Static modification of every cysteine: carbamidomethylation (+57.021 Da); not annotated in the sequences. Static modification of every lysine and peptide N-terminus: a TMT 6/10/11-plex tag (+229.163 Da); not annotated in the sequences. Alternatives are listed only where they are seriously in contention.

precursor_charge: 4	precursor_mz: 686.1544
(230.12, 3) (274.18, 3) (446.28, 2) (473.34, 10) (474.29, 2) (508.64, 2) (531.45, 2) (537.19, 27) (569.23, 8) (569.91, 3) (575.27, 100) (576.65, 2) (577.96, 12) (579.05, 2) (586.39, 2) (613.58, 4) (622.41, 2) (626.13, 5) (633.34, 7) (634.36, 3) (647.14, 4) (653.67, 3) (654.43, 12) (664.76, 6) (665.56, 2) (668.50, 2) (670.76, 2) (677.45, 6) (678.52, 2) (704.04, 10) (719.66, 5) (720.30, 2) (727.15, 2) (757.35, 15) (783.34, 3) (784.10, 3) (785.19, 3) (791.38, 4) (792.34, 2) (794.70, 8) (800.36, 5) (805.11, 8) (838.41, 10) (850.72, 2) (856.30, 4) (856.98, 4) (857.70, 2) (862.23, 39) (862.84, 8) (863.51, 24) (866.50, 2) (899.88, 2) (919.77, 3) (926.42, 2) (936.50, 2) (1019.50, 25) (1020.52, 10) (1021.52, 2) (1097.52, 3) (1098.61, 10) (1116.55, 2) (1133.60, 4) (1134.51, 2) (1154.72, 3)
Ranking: {"NSSDSAIDNPKPNKLPK": "99%"}
Modified residues: only the fixed ones; Formula: C109[13C]16H209N27[15N]4O36; Monoisotopic mass: 2740.5895 Da; Intensity explained: 61%; Cleavages seen: 8 of 16; Protein: Transcriptional regulator ATRX (ATRX, P46100); Taxon: Homo sapiens; Measured neutral mass: 2740.588 Da
Fragment assignments:
mz,ion
473.34,y2
474.29,y2 isotope
537.19,y8^3
575.27,y9^3
577.96,y6^2
633.34,b4
634.36,b4 isotope
704.04,y13^3
720.30,b5
757.35,b15^3
791.38,b6
792.34,b6 isotope
805.11,y8^2
862.23,y9^2
919.77,y10^2
1019.50,b8
1020.52,b8 isotope
1116.55,b9-NH3
1133.60,b9
1134.51,b9 isotope
1154.72,y6

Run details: The sample is from Homo sapiens. Recorded for this sample: fraction: 17. Protease for the digest: trypsin. Run on Orbitrap Fusion Lumos, fragmented with CID. Low-resolution MS/MS; allow 0.5 m/z on fragment masses.